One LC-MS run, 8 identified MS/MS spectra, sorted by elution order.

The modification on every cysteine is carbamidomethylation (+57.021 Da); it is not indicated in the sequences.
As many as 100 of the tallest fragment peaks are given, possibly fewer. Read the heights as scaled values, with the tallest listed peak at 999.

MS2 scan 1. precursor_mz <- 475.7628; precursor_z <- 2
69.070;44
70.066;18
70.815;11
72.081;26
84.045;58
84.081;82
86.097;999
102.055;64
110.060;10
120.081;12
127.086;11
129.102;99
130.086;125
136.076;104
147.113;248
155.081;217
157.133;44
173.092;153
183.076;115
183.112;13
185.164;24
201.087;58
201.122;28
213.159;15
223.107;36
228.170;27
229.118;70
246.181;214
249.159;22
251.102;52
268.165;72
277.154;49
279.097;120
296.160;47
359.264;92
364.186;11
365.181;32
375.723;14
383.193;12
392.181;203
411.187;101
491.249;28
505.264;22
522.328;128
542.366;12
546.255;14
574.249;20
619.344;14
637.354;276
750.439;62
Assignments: 72.081 Imm-V; 84.045 Imm-E-18; 84.081 Imm-K-17; 86.097 Imm-L/I; 102.055 a1; 129.102 y1-18; 130.086 y1-17; 136.076 Imm-Y; 147.113 y1; 173.092 a2; 183.076 b2-18; 185.164 LV-28 internal; 201.087 b2; 201.122 ID-28 internal; 213.159 LV internal; 228.170 y2-18; 229.118 ID internal; 246.181 y2; 249.159 YL-28 internal; 251.102 DY-28 internal; 277.154 YL internal; 279.097 DY internal; 296.160 b3-18; 359.264 y3; 375.723 y6^2; 392.181 IDY internal; 411.187 b4-18; 491.249 DYLV internal; 505.264 IDYL internal; 522.328 y4; 574.249 b5-18; 619.344 y5-18; 637.354 y5; 750.439 y6
Best candidate: EAIDYLVK
Confidence in the match: 0.99
Protein's organism: Segatella baroniae | Neutral mass: 949.511 Da | Residues the ladder does not order: E1-A2

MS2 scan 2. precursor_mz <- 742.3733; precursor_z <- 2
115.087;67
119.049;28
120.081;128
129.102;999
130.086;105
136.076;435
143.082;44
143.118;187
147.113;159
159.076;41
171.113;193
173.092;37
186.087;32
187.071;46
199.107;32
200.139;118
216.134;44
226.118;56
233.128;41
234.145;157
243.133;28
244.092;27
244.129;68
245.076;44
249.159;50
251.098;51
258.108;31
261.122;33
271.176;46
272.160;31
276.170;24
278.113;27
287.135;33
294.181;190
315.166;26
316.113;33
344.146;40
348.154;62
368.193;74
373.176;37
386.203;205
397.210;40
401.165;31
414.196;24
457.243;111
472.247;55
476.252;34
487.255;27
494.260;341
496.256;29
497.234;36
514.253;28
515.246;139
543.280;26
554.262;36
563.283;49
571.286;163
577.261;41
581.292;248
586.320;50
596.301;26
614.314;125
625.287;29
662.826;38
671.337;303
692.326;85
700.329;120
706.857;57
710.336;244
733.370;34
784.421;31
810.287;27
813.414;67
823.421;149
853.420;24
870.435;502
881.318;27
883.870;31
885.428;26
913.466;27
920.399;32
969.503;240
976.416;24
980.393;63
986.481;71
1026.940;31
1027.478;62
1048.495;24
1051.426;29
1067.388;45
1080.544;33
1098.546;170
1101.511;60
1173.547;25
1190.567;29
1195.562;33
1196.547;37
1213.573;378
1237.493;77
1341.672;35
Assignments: 115.087 a2; 120.081 Imm-F; 129.102 y1-18; 130.086 y1-17; 136.076 Imm-Y; 143.082 b2; 143.118 GL-28 internal; 147.113 y1; 171.113 GL internal; 200.139 AK internal; 216.134 KD-28 internal; 243.133 LE internal; 244.092 EN internal; 244.129 KD internal; 245.076 DE internal; 271.176 b3; 276.170 y2-18; 278.113 NY internal; 294.181 y2; 315.166 AKD internal; 344.146 DEV internal; 368.193 b4-18; 386.203 b4; 401.165 DEVG internal; 414.196 GLEN internal; 457.243 y3; 476.252 y8-18^2; 497.234 b5-18; 514.253 b10^2; 515.246 b5; 554.262 y4-17; 571.286 y4; 586.320 a6; 596.301 b6-18; 614.314 b6; 662.826 y11-17^2; 671.337 b7; 700.329 y5; 706.857 y12^2; 733.370 precursor-18^2; 784.421 b8; 813.414 y6; 870.435 y7; 913.466 b9; 969.503 y8; 1080.544 y9-18; 1098.546 y9; 1173.547 b11-17; 1190.567 b11; 1195.562 y10-18; 1196.547 y10-17; 1213.573 y10; 1341.672 y11
Best candidate: AAKDEVGLENYFK
Confidence in the match: 0.99
Protein's organism: Segatella baroniae | Neutral mass: 1482.732 Da | Residues the ladder does not order: none

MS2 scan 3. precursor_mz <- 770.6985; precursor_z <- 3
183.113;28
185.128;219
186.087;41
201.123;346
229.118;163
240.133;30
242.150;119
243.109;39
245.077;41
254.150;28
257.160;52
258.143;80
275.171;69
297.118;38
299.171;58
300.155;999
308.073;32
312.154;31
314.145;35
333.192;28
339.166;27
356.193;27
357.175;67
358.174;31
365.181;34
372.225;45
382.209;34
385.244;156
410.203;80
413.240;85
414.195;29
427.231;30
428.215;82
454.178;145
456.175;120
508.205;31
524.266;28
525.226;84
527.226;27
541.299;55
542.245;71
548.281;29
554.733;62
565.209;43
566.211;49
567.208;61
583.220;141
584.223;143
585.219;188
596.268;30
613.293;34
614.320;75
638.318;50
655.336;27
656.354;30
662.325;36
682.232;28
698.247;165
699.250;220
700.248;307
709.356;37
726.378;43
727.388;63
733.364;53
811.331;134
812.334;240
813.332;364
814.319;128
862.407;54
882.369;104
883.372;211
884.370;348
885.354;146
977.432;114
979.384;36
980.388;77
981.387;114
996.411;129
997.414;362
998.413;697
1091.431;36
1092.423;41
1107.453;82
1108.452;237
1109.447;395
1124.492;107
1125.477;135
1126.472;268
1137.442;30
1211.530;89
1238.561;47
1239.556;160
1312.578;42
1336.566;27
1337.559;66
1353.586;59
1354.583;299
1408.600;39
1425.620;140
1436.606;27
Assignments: 186.087 b2; 257.160 y2-18; 258.143 y2-17; 275.171 y2; 297.118 b3-18; 372.225 y3; 414.195 b4; 614.320 y6; 1408.600 b12-17; 1425.620 b12
Best candidate: NAEVDDDKYEFVASLGANPQK
Confidence in the match: 0.90
Protein's organism: Segatella baroniae | Neutral mass: 2309.074 Da | Residues the ladder does not order: N1-A2, E3-V4, D5-V12, A13-L15, G16-N18, Q20-K21
Probable second peptide in the scan: DLTSFDEANSQWK [z=2] - 229.118 b2; 333.192 y2; 548.281 y4; 662.325 y5; 733.364 y6; 862.407 y7; 977.432 y8; 1124.492 y9; 1211.530 y10; 1312.578 y11

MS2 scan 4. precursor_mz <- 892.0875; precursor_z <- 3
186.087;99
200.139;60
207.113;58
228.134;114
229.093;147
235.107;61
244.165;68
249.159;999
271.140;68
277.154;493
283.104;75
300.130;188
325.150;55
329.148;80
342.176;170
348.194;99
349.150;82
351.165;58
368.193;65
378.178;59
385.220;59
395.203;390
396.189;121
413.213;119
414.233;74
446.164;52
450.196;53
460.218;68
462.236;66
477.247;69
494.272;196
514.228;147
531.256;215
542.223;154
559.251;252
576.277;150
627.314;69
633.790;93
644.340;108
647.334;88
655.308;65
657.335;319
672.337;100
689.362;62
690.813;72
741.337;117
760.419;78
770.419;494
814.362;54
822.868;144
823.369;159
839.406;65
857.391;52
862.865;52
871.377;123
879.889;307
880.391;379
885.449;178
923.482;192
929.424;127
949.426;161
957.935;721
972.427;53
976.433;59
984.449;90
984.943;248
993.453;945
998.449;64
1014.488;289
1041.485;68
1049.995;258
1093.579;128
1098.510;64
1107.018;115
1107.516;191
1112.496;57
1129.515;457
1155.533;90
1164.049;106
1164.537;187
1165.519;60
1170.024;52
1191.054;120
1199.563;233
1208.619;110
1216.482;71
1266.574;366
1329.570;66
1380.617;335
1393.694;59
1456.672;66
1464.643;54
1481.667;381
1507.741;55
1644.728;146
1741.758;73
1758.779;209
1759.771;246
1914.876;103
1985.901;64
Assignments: 186.087 AN internal; 200.139 NL-28 internal; 207.113 YA-28 internal; 228.134 NL internal; 229.093 NN internal; 235.107 YA internal; 249.159 a2; 271.140 GVN internal; 277.154 b2; 300.130 ANN internal; 342.176 NNL internal; 348.194 b3; 349.150 YAN internal; 378.178 y3-17; 395.203 y3; 413.213 ANNL internal; 462.236 b4; 477.247 y4-17; 494.272 y4; 559.251 b5-17; 576.277 b5; 633.790 y10^2; 657.335 y5; 672.337 b6-17; 689.362 b6; 690.813 y11^2; 741.337 y12^2; 770.419 y6; 814.362 y13-17^2; 822.868 y13^2; 823.369 y13^2 M+1; 871.377 y14-17^2; 879.889 y14^2; 880.391 y14^2 M+1; 885.449 y7; 929.424 y15^2; 949.426 y16-17^2; 957.935 y16^2; 984.449 y17-18^2; 984.943 y17-17^2; 993.453 y17^2; 1014.488 y8; 1041.485 y18-17^2; 1049.995 y18^2; 1098.510 y19-17^2; 1107.018 y19^2; 1107.516 y19^2 M+1; 1112.496 y9-17; 1129.515 y9; 1155.533 y20-17^2; 1199.563 y21^2; 1266.574 y10; 1380.617 y11; 1464.643 y12-17; 1481.667 y12; 1644.728 y13; 1741.758 y14-17; 1758.779 y14; 1759.771 y14 M+1; 1914.876 y16; 1985.901 y17
Best candidate: LYANNLAGVNYTNHDEDIYVGYR
Confidence in the match: 0.99
Protein's organism: Segatella baroniae | Neutral mass: 2673.241 Da | Residues the ladder does not order: L1-Y2, G21-R23

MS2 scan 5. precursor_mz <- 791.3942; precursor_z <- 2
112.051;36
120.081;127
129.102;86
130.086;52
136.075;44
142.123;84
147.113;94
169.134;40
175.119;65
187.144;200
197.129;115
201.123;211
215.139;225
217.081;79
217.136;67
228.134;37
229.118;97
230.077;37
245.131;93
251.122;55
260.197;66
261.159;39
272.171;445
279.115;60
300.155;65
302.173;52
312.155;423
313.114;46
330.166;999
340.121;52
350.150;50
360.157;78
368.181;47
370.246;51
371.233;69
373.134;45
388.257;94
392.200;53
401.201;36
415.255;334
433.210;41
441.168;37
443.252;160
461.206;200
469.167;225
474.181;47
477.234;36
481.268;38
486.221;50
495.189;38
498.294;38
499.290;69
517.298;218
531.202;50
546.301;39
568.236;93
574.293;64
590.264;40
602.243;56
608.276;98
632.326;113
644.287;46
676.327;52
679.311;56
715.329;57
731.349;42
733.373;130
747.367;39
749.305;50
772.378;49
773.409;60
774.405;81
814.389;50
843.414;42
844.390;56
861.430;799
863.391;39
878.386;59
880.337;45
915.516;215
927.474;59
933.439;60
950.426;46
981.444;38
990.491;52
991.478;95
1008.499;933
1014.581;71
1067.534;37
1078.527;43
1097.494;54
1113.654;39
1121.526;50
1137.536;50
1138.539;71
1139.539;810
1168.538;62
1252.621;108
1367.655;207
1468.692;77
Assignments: 120.081 Imm-F; 129.102 y1-18; 130.086 y1-17; 147.113 y1; 187.144 a2; 197.129 b2-18; 201.123 DI-28 internal; 215.139 b2; 217.081 TD internal; 217.136 IM-28 internal; 229.118 DI internal; 245.131 IM internal; 251.122 MF-28 internal; 260.197 y2; 279.115 MF internal; 302.173 a3; 312.155 b3-18; 330.166 b3; 360.157 DIM internal; 370.246 y3-18; 371.233 y3-17; 373.134 DEQ internal; 388.257 y3; 392.200 IMF internal; 415.255 a4; 443.252 b4; 461.206 TDIM internal; 474.181 TDEQ internal; 486.221 DEQL internal; 499.290 y4-18; 517.298 y4; 574.293 b5; 632.326 y5; 733.373 y6; 772.378 y7-18; 843.414 y8-18; 861.430 y8; 990.491 y9-18; 991.478 y9-17; 1008.499 y9; 1121.526 y10-18; 1139.539 y10; 1252.621 y11; 1367.655 y12; 1468.692 y13
Best candidate: ITDIMFAGTDEQLK
Confidence in the match: 0.99
Protein's organism: Segatella baroniae | Neutral mass: 1580.774 Da | Residues the ladder does not order: A7-G8

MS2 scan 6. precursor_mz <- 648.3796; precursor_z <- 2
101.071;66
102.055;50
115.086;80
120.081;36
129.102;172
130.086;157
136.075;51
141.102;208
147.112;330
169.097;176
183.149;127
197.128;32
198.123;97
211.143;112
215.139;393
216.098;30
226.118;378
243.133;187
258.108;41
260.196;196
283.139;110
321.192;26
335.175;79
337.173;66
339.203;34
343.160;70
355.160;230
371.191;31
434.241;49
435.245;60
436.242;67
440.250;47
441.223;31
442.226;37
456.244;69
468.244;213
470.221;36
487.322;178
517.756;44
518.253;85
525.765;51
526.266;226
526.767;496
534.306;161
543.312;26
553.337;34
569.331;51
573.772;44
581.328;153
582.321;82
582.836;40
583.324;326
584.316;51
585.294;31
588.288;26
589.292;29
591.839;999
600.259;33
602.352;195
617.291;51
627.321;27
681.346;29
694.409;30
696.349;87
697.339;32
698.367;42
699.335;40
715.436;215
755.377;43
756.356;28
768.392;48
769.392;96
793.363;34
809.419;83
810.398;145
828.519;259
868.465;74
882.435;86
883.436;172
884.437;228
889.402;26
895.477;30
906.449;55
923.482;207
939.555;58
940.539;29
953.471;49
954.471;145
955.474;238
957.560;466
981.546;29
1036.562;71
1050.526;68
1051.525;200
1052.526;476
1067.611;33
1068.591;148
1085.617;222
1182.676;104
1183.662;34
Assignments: 101.071 Imm-Q; 102.055 Imm-E; 129.102 y1-18; 130.086 y1-17; 147.112 y1; 183.149 a2; 198.123 PQ-28 internal; 211.143 b2; 215.139 EL-28 internal; 226.118 PQ internal; 243.133 EL internal; 258.108 QE internal; 260.196 y2; 321.192 b3-18; 339.203 b3; 343.160 IDN internal; 355.160 PQE internal; 371.191 QEL internal; 440.250 a4; 456.244 LIDN internal; 468.244 b4; 487.322 y4; 534.306 y9-18^2; 543.312 y9^2; 553.337 a5; 581.328 b5; 582.836 y10-18^2; 583.324 y10-17^2; 591.839 y10^2; 602.352 y5; 694.409 b6; 715.436 y6; 828.519 y7; 906.449 b8-17; 923.482 b8; 939.555 y8-18; 940.539 y8-17; 957.560 y8; 1036.562 b9; 1067.611 y9-18; 1068.591 y9-17; 1085.617 y9; 1182.676 y10
Best candidate: IPQELIDNIIK
Confidence in the match: 0.99
Protein's organism: Segatella baroniae | Neutral mass: 1294.745 Da | Residues the ladder does not order: none
Probable second peptide in the scan: TNTILQSAFFR [z=2] - 216.098 b2; 627.321 y5; 755.377 y6; 868.465 y7; 981.546 y8

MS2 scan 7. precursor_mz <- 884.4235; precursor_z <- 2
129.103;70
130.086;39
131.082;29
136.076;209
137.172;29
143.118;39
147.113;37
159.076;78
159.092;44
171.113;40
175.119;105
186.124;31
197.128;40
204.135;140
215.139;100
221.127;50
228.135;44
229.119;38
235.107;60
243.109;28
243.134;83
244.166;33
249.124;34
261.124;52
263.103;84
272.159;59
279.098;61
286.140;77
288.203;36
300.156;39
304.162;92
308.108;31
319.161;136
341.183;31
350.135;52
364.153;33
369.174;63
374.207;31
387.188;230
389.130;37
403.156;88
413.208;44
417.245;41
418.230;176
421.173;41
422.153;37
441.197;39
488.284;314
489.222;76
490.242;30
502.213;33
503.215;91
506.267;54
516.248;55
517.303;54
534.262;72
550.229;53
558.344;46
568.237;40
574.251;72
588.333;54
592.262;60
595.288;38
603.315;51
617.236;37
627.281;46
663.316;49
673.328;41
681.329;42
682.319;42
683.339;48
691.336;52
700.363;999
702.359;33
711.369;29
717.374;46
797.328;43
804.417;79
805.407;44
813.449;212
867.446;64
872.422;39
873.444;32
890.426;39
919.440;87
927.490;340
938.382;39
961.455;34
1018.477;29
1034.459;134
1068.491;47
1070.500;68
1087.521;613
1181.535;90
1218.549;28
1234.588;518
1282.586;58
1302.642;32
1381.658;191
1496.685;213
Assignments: 131.082 a2; 143.118 GI-28 internal; 159.076 b2; 171.113 GI internal; 175.119 y1; 228.135 NL internal; 229.119 ID internal; 235.107 DF-28 internal; 244.166 a3; 263.103 DF internal; 272.159 b3; 286.140 GID internal; 300.156 DAI internal; 304.162 y2; 308.108 FC internal; 369.174 b4-18; 387.188 b4; 417.245 y3; 422.153 FCN internal; 488.284 y4; 516.248 b5-18; 534.262 b5; 603.315 y5; 663.316 b6-18; 681.329 b6; 682.319 y11-18^2; 683.339 y6-17; 691.336 y11^2; 700.363 y6; 813.449 y7; 927.490 y8; 938.382 b8-17; 1068.491 b9; 1070.500 y9-17; 1087.521 y9; 1234.588 y10; 1381.658 y11; 1496.685 y12
Best candidate: TGIDFFCNLPDAIER
Confidence in the match: 0.99
Protein's organism: Segatella baroniae | Neutral mass: 1766.832 Da | Residues the ladder does not order: T1-G2
Probable second peptide in the scan: ELYDAVQAAGANVLEGVSADDYTFDDSEAVVDGK [z=4] - 147.113 y1; 204.135 y2; 243.134 b2; 319.161 y3; 418.230 y4; 588.333 y6; 592.262 b5; 717.374 y7; 890.426 b8; 919.440 y9; 1034.459 y10; 1181.535 y11; 1282.586 y12; 1302.642 b13

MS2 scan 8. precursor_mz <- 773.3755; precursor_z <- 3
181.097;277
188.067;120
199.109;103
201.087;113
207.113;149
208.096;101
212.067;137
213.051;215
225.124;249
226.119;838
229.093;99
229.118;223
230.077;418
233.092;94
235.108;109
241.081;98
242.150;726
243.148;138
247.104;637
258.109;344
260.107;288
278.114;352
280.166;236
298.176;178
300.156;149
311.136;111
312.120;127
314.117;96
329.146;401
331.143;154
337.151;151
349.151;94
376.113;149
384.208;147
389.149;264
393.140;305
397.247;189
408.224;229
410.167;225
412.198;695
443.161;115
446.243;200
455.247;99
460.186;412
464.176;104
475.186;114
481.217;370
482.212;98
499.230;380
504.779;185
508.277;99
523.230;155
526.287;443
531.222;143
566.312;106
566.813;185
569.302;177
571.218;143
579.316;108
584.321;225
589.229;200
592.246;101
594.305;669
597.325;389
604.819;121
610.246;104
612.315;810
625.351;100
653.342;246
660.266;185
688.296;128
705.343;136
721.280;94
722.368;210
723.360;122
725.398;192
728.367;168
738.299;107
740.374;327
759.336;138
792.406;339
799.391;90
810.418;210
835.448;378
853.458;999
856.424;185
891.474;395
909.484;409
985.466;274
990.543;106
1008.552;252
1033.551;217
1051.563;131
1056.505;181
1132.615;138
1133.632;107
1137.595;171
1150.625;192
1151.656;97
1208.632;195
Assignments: 225.124 b2-17; 229.093 y2-18; 230.077 y2-17; 242.150 b2; 247.104 y2; 280.166 SLP-18 internal; 298.176 SLP internal; 300.156 VEA internal; 311.136 QEA-18 internal; 329.146 QEA internal; 331.143 AMQ internal; 349.151 AYN internal; 389.149 MQE internal; 393.140 y3-17; 397.247 PTVV internal; 410.167 y3; 412.198 PQW internal; 460.186 EAMQ internal; 464.176 y4-17; 499.230 PQWS internal; 526.287 PTVVE internal; 597.325 PTVVEA internal; 610.246 y5; 612.315 PQWSL internal; 625.351 a5; 653.342 b5; 721.280 y6-17; 722.368 b6-18; 738.299 y6; 740.374 b6; 835.448 b7-18; 853.458 b7; 1033.551 b9-18; 1051.563 b9; 1132.615 b10-18; 1150.625 b10
Best candidate: IQPQWSLPTVVEAMQEAYNN
Confidence in the match: 0.99
Protein's organism: Segatella baroniae | Neutral mass: 2317.105 Da | Residues the ladder does not order: I1-Q2, P3-W5, P8-T9, V11-M14, E16-A17

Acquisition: The sample originates from Segatella baroniae B14. Sample conditions: strain: B14; material: cells; medium: M2-B. Digestion: trypsin. Instrument = Q Exactive HF; fragmentation = HCD.